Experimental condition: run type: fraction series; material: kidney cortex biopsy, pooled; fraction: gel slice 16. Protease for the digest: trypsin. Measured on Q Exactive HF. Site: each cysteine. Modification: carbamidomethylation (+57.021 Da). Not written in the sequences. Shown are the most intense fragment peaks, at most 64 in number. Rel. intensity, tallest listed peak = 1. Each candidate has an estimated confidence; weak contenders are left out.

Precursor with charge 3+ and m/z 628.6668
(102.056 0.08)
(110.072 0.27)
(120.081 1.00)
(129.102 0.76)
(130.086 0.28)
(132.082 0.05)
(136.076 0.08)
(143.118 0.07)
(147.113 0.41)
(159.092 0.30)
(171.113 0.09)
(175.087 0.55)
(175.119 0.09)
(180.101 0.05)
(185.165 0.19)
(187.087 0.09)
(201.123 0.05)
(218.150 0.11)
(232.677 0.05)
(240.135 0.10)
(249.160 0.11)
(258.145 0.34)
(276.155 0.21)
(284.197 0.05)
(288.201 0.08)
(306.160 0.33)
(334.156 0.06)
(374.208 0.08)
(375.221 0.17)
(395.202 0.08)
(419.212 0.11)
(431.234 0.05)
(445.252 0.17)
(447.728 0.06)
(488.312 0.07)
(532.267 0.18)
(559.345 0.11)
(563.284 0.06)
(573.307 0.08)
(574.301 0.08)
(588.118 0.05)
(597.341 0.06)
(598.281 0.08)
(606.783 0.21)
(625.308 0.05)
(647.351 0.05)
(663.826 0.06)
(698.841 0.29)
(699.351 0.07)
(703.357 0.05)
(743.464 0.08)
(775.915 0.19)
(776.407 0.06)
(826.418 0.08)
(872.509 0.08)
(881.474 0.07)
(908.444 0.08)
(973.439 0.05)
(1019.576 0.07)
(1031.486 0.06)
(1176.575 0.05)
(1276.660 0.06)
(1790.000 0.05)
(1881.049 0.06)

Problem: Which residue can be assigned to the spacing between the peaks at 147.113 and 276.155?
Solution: The observed gap, 129.042, agrees with the residue mass of glutamate (E), 129.043.

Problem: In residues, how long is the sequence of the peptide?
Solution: Its length is 15 residues.

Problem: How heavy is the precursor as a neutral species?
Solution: Multiplying (m/z − 1.00728) by 3 gives a neutral mass of 1882.979 Da.

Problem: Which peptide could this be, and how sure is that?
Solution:
- FWKEHHFEAIALVEK (0.99)

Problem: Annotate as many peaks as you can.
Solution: 102.056 [imm(E)] | 110.072 [imm(H)] | 120.081 [imm(F)] | 129.102 [y1-H2O] | 130.086 [y1-NH3] | 147.113 [y1] | 159.092 [imm(W)] | 258.145 [y2-H2O] | 276.155 [y2] | 284.197 [internal ALV] | 306.160 [a2] | 334.156 [b2] | 375.221 [y3] | 395.202 [internal KEH] | 488.312 [y4] | 559.345 [y5] | 606.783 [b9++] | 647.351 [y11++] | 698.841 [b11++] | 703.357 [y12-NH3++] | 743.464 [y7] | 775.915 [y13++] | 872.509 [y8] | 1019.576 [y9] | 1276.660 [y11-NH3]